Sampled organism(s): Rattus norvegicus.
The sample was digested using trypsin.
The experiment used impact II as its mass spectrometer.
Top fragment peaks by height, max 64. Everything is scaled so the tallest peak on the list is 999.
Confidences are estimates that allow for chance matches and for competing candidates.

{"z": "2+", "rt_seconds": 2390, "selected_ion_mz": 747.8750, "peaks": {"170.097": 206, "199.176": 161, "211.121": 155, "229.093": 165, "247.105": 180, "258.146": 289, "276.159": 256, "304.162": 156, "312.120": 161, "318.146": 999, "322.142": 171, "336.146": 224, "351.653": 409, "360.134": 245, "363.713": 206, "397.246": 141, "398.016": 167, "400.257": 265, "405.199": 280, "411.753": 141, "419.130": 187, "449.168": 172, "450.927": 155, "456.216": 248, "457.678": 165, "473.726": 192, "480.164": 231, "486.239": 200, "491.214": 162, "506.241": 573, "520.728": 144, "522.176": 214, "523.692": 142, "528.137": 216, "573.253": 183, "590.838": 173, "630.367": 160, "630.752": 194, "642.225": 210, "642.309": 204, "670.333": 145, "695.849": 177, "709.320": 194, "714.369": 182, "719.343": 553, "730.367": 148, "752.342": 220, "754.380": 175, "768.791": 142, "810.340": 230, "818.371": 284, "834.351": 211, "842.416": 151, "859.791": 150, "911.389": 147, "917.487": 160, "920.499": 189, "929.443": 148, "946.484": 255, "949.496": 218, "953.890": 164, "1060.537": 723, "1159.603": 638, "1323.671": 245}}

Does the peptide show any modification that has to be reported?
None.

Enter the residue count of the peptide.
Peptide length = 13 residues.

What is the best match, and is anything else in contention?
ATYVNNLNVTEEK
ID confidence: firm
Competing matches: none close

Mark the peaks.
y2 276.159, y3 405.199, y4 506.241, y6 719.343, y8 946.484, y9 1060.537, y10 1159.603, y2-H2O 258.146, y8-NH3 929.443, b3-H2O 318.146

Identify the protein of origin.
Superoxide dismutase [Mn], mitochondrial (Sod2, P07895), residues 56 to 68; the same sequence is also encoded elsewhere (other genes: 1).

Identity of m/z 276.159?
The ion y2 accounts for m/z 276.159: the last 2 residues (EK), charge 1+.